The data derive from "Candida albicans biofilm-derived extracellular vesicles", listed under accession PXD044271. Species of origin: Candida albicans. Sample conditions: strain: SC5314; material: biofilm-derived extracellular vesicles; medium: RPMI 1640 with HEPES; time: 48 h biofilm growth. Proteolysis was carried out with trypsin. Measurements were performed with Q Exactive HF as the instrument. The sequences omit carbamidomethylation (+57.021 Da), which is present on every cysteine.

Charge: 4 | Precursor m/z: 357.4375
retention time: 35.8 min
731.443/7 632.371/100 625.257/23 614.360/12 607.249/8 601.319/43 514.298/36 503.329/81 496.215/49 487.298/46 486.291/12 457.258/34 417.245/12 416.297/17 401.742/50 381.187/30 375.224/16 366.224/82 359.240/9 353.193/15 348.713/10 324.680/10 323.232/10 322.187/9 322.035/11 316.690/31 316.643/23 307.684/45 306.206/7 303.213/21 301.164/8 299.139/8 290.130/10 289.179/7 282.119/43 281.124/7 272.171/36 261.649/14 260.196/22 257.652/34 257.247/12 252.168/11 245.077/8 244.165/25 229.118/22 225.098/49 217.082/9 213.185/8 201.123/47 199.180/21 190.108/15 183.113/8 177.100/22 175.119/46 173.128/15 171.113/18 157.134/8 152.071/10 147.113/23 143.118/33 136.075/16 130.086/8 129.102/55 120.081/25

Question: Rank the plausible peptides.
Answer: SHGVDEAVESLKR
How sure: 99%

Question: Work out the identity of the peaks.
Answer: [(175.12, "y1"), (303.21, "y2"), (416.30, "y3"), (503.33, "y4"), (252.17, "y4^2"), (632.37, "y5"), (316.69, "y5^2"), (731.44, "y6"), (366.22, "y6^2"), (401.74, "y7^2"), (225.10, "b2"), (282.12, "b3"), (381.19, "b4"), (496.22, "b5"), (625.26, "b6"), (614.36, "y5-H2O"), (307.68, "y5-H2O^2"), (457.26, "y8-H2O^2"), (607.25, "b6-H2O"), (353.19, "a4"), (143.12, "int(AV-CO)"), (171.11, "int(AV)"), (173.13, "int(SL-CO)"), (183.11, "int(SL-H2O)"), (201.12, "int(SL)"), (217.08, "int(ES)"), (229.12, "int(VE)"), (245.08, "int(DE)")]

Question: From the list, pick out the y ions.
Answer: y1, y2, y3, y4, y5, y6 and y7.

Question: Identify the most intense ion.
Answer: m/z 632.371 represents y5, namely the last 5 residues (ESLKR), charge 1+.